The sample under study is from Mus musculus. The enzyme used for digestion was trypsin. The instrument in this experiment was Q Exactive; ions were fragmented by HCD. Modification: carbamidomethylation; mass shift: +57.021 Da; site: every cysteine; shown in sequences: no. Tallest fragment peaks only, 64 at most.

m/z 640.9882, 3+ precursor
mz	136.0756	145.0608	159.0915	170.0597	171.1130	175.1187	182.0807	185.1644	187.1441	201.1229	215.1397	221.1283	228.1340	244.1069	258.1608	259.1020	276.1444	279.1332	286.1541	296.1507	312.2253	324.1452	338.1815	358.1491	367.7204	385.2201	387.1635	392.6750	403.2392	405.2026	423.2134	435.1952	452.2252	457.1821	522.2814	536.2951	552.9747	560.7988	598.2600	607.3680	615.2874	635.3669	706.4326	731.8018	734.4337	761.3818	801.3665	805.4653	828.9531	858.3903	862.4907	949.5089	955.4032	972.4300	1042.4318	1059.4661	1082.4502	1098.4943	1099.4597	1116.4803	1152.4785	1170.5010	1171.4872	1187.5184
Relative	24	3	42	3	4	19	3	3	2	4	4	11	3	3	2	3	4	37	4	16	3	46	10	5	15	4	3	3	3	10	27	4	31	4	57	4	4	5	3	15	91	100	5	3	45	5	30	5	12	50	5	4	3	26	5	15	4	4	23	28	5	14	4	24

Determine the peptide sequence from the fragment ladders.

Neutral mass 1919.943 Da (precursor m/z 640.9882, 3+).

y fragments, read from the C-terminus, starting with one water and one proton (19.018):
y1 175.1187: +156.1009 = R
y2 338.1815: +163.0628 = Y
y3 452.2252: +114.0437 = N
y4 615.2874: +163.0622 = Y
y5 801.3665: +186.0791 = W
y6 858.3903: +57.0238 = G
y7 972.4300: +114.0397 = N
y8 1059.4661: +87.0361 = S
y9 1116.4803: +57.0142 = G
y10 1187.5184: +71.0381 = A
Delta (MH+ - last y): 733.43 = residues left unassigned

The b ladder begins at 1.007 (a proton) and is read from the N-terminus:
b2 324.1452: +323.1379 = perhaps H + W (order unknown)
b3 423.2134: +99.0682 = V
b4 522.2814: +99.0680 = V
b5 635.3669: +113.0855 = L/I
b6 734.4337: +99.0668 = V
b7 805.4653: +71.0316 = A
b8 862.4907: +57.0254 = G

Combined: <gap 323.1379>VVLVAGSNGWYNYR. These steps give only the mass of each gap. Leu and Ile weigh the same, so both are written L.

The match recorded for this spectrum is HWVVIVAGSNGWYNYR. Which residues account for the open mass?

323.1379 Da is HW, whose residues add up to 323.138.
Whole peptide: calculated 1919.943 Da, measured 1919.943.

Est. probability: 0.99
Peak annotations: imm(Y) = 136.0756; internal GS = 145.0608; imm(W) = 159.0915; internal VA = 171.1130; y(1) = 175.1187; internal VAG = 228.1340; internal GW = 244.1069; internal WV-CO = 258.1608; internal GSN = 259.1020; internal WV = 286.1541; a(2) = 296.1507; internal VVI = 312.2253; b(2) = 324.1452; y(2) = 338.1815; internal NGW = 358.1491; b(6)++ = 367.7204; internal WVV = 385.2201; y(5)-NH3++ = 392.6750; b(7)++ = 403.2392; b(3)-H2O = 405.2026; b(3) = 423.2134; y(3)-NH3 = 435.1952; y(3) = 452.2252; b(4) = 522.2814; b(11)++ = 560.7988; y(4)-NH3 = 598.2600; a(5) = 607.3680; y(4) = 615.2874; b(5) = 635.3669; b(6) = 734.4337; y(5) = 801.3665; b(7) = 805.4653; y(6) = 858.3903; b(8) = 862.4907; y(7)-NH3 = 955.4032; y(7) = 972.4300; y(8)-NH3 = 1042.4318; y(8) = 1059.4661; y(9)-NH3 = 1099.4597; y(9) = 1116.4803; y(10)-NH3 = 1170.5010; y(10) = 1187.5184